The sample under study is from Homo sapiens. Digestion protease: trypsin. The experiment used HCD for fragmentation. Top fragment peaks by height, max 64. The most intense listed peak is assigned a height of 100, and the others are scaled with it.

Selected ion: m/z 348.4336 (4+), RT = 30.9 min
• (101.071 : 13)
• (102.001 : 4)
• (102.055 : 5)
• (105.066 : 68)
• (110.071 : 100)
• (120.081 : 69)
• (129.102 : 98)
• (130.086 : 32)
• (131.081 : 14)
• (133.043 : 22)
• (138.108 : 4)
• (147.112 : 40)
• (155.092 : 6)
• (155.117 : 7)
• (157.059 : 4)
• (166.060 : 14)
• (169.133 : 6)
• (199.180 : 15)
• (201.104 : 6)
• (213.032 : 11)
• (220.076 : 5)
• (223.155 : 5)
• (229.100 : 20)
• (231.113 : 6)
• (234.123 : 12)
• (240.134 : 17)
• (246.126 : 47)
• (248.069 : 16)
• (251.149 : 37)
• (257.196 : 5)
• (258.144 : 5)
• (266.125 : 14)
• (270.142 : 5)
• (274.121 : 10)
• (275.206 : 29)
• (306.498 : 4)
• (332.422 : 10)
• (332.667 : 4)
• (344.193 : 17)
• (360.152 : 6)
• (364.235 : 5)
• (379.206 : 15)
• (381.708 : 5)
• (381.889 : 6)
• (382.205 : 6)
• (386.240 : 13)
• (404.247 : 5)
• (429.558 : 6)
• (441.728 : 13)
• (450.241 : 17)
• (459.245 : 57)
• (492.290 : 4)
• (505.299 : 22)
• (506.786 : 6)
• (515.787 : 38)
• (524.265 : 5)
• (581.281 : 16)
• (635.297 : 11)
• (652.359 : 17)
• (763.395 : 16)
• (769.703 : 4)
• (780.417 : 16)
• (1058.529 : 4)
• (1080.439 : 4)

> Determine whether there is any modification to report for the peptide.
Modified: yes (carbamidomethylation on C2).

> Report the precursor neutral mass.
The expression (m/z − 1.00728) × 4 evaluates to 1389.705 Da.

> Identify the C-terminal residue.
The residue is lysine (K).

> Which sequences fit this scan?
SC(cam)LLHQFTEKK
How sure: 0.99

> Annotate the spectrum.
147.11 (y1+), 275.21 (y2+), 138.11 (y2++), 404.25 (y3+), 505.30 (y4+), 652.36 (y5+), 780.42 (y6+), 459.25 (y7++), 306.50 (y7+++), 515.79 (y8++), 344.19 (y8+++), 381.89 (y9+++), 248.07 (b2+), 129.10 (y1-H2O+), 130.09 (y1-NH3+), 257.20 (y2-H2O+), 386.24 (y3-H2O+), 763.40 (y6-NH3+), 381.71 (y6-H2O++), 382.21 (y6-NH3++), 450.24 (y7-H2O++), 506.79 (y8-H2O++), 220.08 (a2+), 223.16 (internal LH-CO), 240.13 (internal EK-H2O), 246.13 (internal C(cam)L-CO), 251.15 (internal LH), 258.14 (internal EK), 266.13 (internal HQ), 274.12 (internal C(cam)L), 364.24 (internal LLH), 379.21 (internal LHQ), 492.29 (internal LLHQ), 524.27 (internal C(cam)LLH), 101.07 (imm. Q), 102.06 (imm. E), 110.07 (imm. H), 120.08 (imm. F), 133.04 (imm. C(cam))

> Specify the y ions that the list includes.
y1, y2, y3, y4, y5, y6, y7, y8 and y9.